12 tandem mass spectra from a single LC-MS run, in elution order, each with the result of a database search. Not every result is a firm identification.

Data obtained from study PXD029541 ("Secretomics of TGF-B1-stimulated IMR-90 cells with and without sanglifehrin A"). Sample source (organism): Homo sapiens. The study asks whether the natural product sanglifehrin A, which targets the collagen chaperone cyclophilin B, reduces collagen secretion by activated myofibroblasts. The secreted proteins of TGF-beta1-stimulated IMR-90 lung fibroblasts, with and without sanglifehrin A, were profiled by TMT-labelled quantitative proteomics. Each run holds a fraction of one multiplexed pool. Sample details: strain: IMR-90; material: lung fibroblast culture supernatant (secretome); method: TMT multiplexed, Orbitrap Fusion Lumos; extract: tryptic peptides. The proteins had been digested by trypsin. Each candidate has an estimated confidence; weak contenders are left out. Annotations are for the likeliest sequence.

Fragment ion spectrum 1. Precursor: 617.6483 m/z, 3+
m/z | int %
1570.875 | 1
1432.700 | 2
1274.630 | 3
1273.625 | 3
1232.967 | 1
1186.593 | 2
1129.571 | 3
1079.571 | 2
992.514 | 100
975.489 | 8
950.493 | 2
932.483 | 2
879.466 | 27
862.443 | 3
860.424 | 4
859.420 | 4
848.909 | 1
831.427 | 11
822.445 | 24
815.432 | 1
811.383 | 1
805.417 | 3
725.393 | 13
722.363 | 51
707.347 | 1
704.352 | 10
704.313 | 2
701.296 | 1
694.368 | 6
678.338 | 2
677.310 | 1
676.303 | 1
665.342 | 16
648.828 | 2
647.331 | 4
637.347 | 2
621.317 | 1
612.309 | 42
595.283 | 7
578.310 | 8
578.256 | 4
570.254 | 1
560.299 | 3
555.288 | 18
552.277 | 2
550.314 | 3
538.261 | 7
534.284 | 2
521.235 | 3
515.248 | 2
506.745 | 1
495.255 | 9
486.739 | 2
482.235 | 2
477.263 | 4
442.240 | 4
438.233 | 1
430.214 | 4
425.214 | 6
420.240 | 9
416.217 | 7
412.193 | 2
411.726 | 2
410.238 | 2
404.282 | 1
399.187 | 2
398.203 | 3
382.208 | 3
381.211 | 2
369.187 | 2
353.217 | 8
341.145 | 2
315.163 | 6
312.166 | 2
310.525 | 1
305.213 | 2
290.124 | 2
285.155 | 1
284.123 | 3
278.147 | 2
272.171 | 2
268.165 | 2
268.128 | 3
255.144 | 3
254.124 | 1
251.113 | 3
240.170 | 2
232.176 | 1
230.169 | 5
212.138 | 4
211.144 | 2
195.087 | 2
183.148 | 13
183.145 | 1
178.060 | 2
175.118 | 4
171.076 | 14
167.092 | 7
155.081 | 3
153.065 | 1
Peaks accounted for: y1 175.118, y2 272.171, y4 442.240, y5 555.288, y5^2 278.147, y6 612.309, y7 725.393, y8 822.445, y8^2 411.726, y9 879.466, y10 992.514, y11 1129.571, y12 1186.593, y13 1273.625, b1 420.240, b2 477.263, b3 578.310, b4 665.342, b5 722.363, b6 859.420, b6^2 430.214, b7^2 486.739, b8^2 515.248, b11^2 648.828, y2-NH3 255.144, y3-NH3 312.166, y4-NH3 425.214, y5-NH3 538.261, y6-NH3 595.283, y8-NH3 805.417, y9-NH3 862.443, y10-NH3 975.489, y15-H2O^2 707.347, b3-H2O 560.299, b4-H2O 647.331, b5-H2O 704.352, a3 550.314, a4 637.347, a5 694.368, a6 831.427, int. GP 155.081, int. GH-CO 167.092, int. P[Oxidation]G 171.076, int. PI-CO 183.148, int. GH 195.087, int. PI 211.144, int. HP[Oxidation] 251.113, int. P[Oxidation]GP 268.128, int. GPI 268.165, int. GP[Oxidation]P[Oxidation] 284.123, int. GP[Oxidation]P[Oxidation]G 341.145, int. P[Oxidation]GPI 381.211, int. P[Oxidation]GPIG 438.233, tag ion 305.213, b6 isotope 860.424, y13 isotope 1274.630
Call: [TMTpro]-DGTSGHP[Oxidation]GPIGP[Oxidation]P[Oxidation]GPR, medium, 75%

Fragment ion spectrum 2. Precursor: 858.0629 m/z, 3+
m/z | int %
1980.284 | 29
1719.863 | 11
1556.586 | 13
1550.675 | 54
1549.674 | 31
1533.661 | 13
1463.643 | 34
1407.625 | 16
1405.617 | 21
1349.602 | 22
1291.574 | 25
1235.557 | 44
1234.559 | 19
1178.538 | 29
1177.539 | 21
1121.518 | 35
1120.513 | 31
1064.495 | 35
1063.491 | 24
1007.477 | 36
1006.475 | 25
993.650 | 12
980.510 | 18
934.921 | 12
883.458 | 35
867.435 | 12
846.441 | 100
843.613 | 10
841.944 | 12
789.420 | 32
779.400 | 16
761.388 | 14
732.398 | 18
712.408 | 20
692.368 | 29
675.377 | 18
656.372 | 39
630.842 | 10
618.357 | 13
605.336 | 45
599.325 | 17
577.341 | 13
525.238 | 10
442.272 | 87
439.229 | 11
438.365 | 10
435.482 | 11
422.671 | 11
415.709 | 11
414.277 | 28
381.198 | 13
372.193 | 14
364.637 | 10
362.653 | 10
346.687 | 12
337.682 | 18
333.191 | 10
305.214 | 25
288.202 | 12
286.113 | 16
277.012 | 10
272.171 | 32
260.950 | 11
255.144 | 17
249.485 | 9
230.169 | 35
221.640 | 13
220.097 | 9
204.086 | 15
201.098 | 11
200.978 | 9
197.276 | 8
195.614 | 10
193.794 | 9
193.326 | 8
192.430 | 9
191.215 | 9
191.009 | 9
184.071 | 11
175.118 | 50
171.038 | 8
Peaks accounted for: y1 175.118, y2 288.202, y6 618.357, y7 675.377, y8 732.398, y9 789.420, y10 846.441, y11 1006.475, y12 1063.491, y13 1120.513, y14 1177.539, y15 1234.559, y16 1291.574, y18 1405.617, y20 1549.674, b1 442.272, b1^2 221.640, b2 605.336, b3 692.368, b3^2 346.687, b4 779.400, b3-H2O^2 337.682, b4-H2O 761.388, b4-H2O^2 381.198, a1 414.277, a2 577.341, tag ion 305.214, y11 isotope 1007.477, y12 isotope 1064.495, y13 isotope 1121.518, y14 isotope 1178.538, y15 isotope 1235.557, y20 isotope 1550.675
Call: [TMTpro]-HYSSSRSGGGGGGGGC[Carbamidomethyl]GGGGGVSSLR selected as M+1, fairly high, 90%
Calculated mass: 2570.1965 Da

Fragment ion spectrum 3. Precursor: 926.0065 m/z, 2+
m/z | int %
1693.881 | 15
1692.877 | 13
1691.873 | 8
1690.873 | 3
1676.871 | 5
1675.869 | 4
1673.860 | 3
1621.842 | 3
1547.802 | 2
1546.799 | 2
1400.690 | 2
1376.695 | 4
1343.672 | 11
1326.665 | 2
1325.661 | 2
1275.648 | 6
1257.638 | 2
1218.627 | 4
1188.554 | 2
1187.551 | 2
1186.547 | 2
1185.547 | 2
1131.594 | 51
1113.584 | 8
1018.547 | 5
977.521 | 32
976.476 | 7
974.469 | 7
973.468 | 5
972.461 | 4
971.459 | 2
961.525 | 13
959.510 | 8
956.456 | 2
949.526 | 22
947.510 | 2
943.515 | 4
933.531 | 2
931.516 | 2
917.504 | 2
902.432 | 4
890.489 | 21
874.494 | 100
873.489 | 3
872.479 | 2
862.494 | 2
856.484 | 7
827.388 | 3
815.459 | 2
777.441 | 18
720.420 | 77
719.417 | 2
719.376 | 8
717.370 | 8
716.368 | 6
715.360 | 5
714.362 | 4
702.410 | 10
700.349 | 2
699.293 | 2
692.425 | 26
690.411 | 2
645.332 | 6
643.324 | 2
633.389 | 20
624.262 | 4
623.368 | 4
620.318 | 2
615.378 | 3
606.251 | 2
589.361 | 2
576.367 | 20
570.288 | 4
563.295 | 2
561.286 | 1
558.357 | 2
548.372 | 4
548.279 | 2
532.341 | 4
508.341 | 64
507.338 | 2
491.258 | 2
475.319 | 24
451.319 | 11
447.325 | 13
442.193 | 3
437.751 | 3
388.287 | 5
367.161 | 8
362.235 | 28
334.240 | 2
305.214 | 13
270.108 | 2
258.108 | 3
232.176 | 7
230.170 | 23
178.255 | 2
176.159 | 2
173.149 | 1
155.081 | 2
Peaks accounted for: y1 451.319, y2 508.341, y3 623.368, y5 777.441, y6 874.494, y7 961.525, y8 1018.547, y10 1218.627, y11 1275.648, y12 1376.695, b1 362.235, b2 475.319, b3 576.367, b4 633.389, b5 720.420, b7 890.489, b8 977.521, b10 1131.594, b12 1343.672, b13 1400.690, y6-H2O 856.484, y7-H2O 943.515, y11-H2O 1257.638, b3-H2O 558.357, b4-H2O 615.378, b5-H2O 702.410, b6-H2O 815.459, b7-H2O 872.479, b8-H2O 959.510, b10-H2O 1113.584, b12-H2O 1325.661, a1 334.240, a2 447.325, a3 548.372, a5 692.425, a7 862.494, a8 949.526, int. PG 155.081, int. GSP[Oxidation] 258.108, int. GPD 270.108, int. PGPD 367.161, tag ion 305.214, b12-H2O isotope 1326.665
Call: [TMTpro]-GLTGSP[Oxidation]GSPGPDGK[TMTpro], medium, 75%

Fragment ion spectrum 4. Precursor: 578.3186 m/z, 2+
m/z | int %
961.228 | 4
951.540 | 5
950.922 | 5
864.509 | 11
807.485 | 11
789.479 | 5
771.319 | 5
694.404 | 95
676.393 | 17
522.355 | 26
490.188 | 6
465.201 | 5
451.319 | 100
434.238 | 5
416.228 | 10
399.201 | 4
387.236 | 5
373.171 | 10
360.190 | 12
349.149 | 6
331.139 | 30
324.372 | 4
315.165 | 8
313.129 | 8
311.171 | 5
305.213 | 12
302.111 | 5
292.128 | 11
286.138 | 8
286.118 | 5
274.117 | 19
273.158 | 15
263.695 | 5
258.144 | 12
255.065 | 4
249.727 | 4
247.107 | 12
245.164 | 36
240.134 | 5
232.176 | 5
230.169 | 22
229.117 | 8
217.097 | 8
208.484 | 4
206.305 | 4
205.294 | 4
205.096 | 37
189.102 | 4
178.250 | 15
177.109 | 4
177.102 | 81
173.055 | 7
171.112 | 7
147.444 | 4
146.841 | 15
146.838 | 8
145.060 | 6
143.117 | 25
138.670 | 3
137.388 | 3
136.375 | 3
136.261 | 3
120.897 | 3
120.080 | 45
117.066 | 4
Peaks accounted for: y1 451.319, y2 522.355, y4 694.404, y5 807.485, y6 864.509, y7 951.540, b2 205.096, b3 292.128, b4 349.149, y4-H2O 676.393, y5-H2O 789.479, b3-H2O 274.117, b4-H2O 331.139, a2 177.102, int. SG-CO 117.066, int. GL-CO 143.117, int. SG 145.060, int. GL 171.112, int. DG 173.055, int. LD 229.117, int. SGL-H2O 240.134, int. SGL 258.144, int. GLD 286.138, int. SGLD 373.171, immonium F 120.080, tag ion 305.213
Call: GFSGLDGAK[TMTpro], high, 99%
Calculated mass: 1154.6256 Da

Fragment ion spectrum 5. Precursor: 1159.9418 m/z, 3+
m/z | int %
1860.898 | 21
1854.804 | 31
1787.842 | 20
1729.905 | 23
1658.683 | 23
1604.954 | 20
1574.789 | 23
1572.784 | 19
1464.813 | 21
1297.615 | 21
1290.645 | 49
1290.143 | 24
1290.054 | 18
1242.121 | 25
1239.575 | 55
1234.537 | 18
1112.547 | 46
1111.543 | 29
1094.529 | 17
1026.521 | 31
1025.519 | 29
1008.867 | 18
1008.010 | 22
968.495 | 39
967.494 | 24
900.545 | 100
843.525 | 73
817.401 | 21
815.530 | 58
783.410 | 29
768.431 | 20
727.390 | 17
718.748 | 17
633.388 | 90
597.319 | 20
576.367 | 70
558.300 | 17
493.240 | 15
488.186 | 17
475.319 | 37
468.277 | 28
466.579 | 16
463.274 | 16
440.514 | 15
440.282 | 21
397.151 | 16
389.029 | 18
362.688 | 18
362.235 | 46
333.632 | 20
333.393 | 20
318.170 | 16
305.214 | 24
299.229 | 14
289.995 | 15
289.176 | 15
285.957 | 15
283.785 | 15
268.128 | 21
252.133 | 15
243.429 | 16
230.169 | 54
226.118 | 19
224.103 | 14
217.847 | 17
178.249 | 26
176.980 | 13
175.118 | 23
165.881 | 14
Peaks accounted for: y1 175.118, y6 558.300, y9 783.410, y11 967.494, y13 1111.543, y15 1297.615, y16 1729.905, y19^2 1008.010, b1 362.235, b2 475.319, b3 576.367, b4 633.388, b6 843.525, b7 900.545, y13-NH3 1094.529, a6 815.530, int. GPA 226.118, int. GPP[Oxidation] 268.128, int. PP[Oxidation]GPAG 493.240, tag ion 305.214
Call: [TMTpro]-GLTGPIGPP[Oxidation]GPAGAP[Oxidation]GDK[TMTpro]GESGPSGPAGPTGAR, very low, 35%

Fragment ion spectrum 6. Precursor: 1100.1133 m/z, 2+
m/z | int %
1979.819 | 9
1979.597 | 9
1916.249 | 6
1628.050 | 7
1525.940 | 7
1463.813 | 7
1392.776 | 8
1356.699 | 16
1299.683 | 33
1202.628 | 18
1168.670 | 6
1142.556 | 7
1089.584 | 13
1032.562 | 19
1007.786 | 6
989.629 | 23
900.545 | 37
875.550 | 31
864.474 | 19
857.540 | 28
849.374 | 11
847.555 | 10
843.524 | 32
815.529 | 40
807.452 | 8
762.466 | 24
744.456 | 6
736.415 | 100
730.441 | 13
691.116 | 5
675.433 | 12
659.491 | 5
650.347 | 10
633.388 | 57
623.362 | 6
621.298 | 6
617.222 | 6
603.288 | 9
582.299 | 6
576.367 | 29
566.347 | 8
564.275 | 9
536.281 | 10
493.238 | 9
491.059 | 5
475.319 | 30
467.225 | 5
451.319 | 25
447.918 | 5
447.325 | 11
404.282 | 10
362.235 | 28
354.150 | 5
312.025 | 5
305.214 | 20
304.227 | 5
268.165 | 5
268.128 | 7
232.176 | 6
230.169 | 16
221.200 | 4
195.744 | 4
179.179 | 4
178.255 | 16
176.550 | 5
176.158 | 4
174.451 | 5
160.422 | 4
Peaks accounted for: y1 451.319, y2 566.347, y3 623.362, y4 736.415, y5 807.452, y6 864.474, y8 1032.562, y9 1089.584, y10 1202.628, y11 1299.683, y11^2 650.347, y12 1356.699, b1 362.235, b2 475.319, b3 576.367, b4 633.388, b5 730.441, b6 843.524, b7 900.545, b13 1392.776, b14 1463.813, a2 447.325, a6 815.529, int. GPP[Oxidation] 268.128, int. GPI 268.165, int. P[Oxidation]GPAGA 467.225, int. PP[Oxidation]GPAG 493.238, tag ion 305.214
Call: [TMTpro]-GLTGPIGPP[Oxidation]GPAGAP[Oxidation]GDK[TMTpro], medium, 75%

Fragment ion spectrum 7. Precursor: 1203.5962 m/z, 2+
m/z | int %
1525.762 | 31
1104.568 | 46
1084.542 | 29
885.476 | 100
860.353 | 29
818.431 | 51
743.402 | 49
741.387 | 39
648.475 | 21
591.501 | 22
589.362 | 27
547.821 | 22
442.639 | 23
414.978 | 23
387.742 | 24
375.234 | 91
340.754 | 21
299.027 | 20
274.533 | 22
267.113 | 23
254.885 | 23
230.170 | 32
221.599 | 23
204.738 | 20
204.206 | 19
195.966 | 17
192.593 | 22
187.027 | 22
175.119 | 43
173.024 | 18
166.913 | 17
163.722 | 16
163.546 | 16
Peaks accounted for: y1 175.119, y3 375.234, y7 743.402, y9 885.476, b3 589.362, b6 818.431
Call: [TMTpro]-GQVGGDVNVEM[Oxidation]DAAPGVDLSR, fairly high, 90%
Calculated mass: 2405.1817 Da

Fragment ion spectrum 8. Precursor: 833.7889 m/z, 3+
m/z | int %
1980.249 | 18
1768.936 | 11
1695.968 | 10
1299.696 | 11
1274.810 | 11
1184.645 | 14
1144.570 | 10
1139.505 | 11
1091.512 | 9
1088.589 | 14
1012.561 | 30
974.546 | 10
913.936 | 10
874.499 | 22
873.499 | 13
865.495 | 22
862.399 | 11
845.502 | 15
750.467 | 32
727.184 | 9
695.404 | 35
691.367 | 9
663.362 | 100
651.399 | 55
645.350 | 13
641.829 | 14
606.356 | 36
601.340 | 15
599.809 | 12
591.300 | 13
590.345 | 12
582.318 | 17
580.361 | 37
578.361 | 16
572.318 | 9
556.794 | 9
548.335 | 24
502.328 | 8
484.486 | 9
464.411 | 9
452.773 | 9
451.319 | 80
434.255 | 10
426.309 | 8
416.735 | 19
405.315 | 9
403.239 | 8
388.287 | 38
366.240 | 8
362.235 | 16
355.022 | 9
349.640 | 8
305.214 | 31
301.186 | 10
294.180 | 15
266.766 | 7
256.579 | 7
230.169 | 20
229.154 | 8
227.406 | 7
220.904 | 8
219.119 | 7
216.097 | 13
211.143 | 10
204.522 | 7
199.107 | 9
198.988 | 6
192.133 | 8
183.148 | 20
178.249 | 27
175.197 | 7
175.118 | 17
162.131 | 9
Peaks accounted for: y1 451.319, y2 580.361, y3 651.399, y4 750.467, y5 865.495, y6 1012.561, y8 1184.645, b2 548.335, b3 663.362, b5 873.499, b6 974.546, b7 1088.589, b8^2 601.340, b3-H2O 645.350, a1 405.315, a5 845.502, tag ion 305.214
Call: K[TMTpro]DDPLTNLNTAFDVAEK[TMTpro], high, 98%
Calculated mass: 2498.3514 Da

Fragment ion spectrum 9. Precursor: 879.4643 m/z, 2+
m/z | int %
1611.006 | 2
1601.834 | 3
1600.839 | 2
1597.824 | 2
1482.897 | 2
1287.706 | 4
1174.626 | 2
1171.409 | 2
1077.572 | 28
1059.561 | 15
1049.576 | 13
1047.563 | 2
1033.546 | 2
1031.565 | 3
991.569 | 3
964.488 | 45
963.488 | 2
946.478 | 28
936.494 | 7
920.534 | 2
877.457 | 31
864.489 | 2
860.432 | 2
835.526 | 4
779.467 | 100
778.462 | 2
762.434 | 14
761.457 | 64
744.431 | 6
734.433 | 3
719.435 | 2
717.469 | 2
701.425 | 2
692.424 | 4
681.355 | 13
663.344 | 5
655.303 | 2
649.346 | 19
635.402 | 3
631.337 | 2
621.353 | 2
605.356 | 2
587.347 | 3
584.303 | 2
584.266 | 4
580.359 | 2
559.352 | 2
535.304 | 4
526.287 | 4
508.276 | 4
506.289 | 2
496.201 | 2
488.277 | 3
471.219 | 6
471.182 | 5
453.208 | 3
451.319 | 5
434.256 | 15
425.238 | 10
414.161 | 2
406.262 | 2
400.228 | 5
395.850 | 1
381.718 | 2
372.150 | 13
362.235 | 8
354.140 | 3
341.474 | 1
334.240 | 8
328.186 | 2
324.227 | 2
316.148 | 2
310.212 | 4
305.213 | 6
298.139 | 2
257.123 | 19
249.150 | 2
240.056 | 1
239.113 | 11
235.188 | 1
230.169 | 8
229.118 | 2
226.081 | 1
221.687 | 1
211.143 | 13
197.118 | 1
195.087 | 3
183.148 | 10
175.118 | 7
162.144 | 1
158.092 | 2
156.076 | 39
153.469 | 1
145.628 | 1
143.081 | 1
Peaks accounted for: y1 156.076, y2 257.123, y3 372.150, y4 471.219, y5 584.303, y6 681.355, b1 434.256, b2 535.304, b3 649.346, b4 762.434, b5 877.457, b6 964.488, b7 1077.572, b8 1174.626, b9 1287.706, y2-H2O 239.113, y3-H2O 354.140, y4-H2O 453.208, y6-H2O 663.344, b3-H2O 631.337, b5-NH3 860.432, b6-H2O 946.478, b7-H2O 1059.561, a1 406.262, a3 621.353, a4 734.433, a6 936.494, a7 1049.576, int. LP-CO 183.148, int. LP 211.143, int. LD 229.118, int. LDS-H2O 298.139, int. PLV 310.212, int. LDS 316.148, int. LPL 324.227, int. LVD 328.186, int. PLVD 425.238, int. PLVDT 526.287, tag ion 305.213
Call: [TMTpro]-ETNLDSLPLVDTH, high, 99%
Calculated mass: 1756.9168 Da

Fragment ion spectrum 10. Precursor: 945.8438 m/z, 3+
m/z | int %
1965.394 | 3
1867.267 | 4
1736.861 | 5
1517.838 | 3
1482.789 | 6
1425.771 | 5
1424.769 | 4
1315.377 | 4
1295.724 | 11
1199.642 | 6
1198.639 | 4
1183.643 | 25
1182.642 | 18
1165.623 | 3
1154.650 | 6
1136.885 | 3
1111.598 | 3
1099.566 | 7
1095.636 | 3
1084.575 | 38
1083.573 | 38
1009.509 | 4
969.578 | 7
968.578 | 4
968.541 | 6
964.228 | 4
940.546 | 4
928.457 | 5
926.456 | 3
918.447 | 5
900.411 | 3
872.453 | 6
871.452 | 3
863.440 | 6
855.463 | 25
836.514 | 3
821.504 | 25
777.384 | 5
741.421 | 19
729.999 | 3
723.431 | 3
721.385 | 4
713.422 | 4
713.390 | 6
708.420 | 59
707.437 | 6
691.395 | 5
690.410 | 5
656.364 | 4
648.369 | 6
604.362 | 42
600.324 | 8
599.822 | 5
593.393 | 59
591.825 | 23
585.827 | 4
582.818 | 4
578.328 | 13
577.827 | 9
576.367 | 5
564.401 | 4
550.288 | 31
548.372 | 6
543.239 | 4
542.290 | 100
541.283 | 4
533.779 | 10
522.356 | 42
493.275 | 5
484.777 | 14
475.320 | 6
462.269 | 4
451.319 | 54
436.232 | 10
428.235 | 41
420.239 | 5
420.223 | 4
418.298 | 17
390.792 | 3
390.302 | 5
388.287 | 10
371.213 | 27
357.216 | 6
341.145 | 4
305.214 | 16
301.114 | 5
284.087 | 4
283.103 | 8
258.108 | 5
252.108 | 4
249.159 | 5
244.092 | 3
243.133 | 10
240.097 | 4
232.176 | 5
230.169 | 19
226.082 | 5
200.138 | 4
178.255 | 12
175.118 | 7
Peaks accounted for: nothing assigned
Call: no reliable match

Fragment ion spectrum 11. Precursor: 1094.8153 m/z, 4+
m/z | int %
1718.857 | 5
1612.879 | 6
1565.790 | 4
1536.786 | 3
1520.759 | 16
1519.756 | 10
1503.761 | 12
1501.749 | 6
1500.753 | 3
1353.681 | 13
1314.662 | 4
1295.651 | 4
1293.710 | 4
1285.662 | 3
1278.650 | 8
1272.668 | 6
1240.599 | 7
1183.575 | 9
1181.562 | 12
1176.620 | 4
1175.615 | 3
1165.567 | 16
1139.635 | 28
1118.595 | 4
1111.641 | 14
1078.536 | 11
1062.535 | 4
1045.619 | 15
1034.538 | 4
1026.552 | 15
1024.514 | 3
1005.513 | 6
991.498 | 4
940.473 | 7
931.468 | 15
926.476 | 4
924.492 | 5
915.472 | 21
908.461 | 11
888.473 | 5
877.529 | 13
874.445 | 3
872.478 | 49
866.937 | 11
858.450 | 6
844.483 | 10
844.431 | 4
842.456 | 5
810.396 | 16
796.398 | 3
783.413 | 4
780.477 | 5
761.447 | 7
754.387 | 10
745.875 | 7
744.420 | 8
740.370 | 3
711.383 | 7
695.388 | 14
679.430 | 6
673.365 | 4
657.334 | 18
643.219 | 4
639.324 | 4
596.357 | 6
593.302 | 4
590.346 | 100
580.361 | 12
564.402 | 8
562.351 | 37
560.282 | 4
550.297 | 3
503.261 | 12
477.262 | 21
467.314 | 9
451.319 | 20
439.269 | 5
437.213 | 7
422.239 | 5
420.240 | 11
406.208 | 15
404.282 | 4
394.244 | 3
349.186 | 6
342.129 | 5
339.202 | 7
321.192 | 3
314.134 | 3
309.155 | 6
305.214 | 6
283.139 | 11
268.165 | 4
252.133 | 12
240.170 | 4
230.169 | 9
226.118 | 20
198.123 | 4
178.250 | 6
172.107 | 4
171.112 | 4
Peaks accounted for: y1 451.319, y2 580.361, y3 695.388, y4 858.450, y5 915.472, y6 1078.536, y7 1165.567, y8 1278.650, y10 1503.761, b1 420.240, b2 477.262, b3 590.346, b5 744.420, b6 872.478, b8 1026.552, b9 1139.635, b11 1293.710, a3 562.351, a6 844.483, a9 1111.641, int. GI 171.112, int. QP-CO 198.123, int. QP 226.118, int. PGP 252.133, int. GIP 268.165, int. PGQ 283.139, int. GPPG 309.155, int. PQL 339.202, int. PPGP 349.186, int. PGPPG 406.208, int. PGLPG 422.239, int. PGQPG 437.213, int. PPGPPG 503.261, int. PGQPGL 550.297, tag ion 305.214
Call: [TMTpro]-DGIPGQPGLPGPP[Oxidation]GPPGPPGPPGLGGNFAPQLSYGYDEK[TMTpro], very low, 10%; alternatively [TMTpro]-DGIPGQPGLPGPPGPP[Oxidation]GPPGPPGLGGNFAPQLSYGYDEK[TMTpro], very low, 10%; alternatively [TMTpro]-DGIPGQPGLPGPPGPPGPP[Oxidation]GPPGLGGNFAPQLSYGYDEK[TMTpro], very low, 10%; alternatively [TMTpro]-DGIPGQPGLPGPPGPPGPPGPP[Oxidation]GLGGNFAPQLSYGYDEK[TMTpro], very low, 10%
Localization is not certain.

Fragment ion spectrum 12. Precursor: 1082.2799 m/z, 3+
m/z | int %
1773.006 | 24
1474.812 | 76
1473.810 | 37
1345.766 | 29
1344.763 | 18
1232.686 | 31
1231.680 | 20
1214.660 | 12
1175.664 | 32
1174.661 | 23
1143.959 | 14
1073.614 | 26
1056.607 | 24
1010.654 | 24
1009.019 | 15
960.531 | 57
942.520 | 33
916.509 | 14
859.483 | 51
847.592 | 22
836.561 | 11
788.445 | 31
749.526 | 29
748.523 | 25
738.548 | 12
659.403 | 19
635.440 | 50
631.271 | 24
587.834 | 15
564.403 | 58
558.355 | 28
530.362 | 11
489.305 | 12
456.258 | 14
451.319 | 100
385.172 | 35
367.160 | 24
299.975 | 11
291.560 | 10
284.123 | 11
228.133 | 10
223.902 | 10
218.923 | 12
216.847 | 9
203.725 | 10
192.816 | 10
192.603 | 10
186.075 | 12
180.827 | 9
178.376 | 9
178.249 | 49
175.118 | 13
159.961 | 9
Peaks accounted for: y1 451.319, y2 564.403, y3 635.440, y4 748.523, y5 847.592, y6 1010.654, b3 558.355, b4 659.403, b5 788.445, b6 859.483, b7 960.531, b8 1073.614, b9 1174.661, b10 1231.680, b11 1344.763, b12 1473.810, b7-H2O 942.520, a3 530.362, int. EPG 284.123, int. EPGT 385.172, int. IYVI 489.305, b9 isotope 1175.664, b11 isotope 1345.766
Call: [TMTpro]-PGVTEATITGLEPGTEYTIYVIALK[TMTpro], high, 99%
Calculated mass: 3243.8139 Da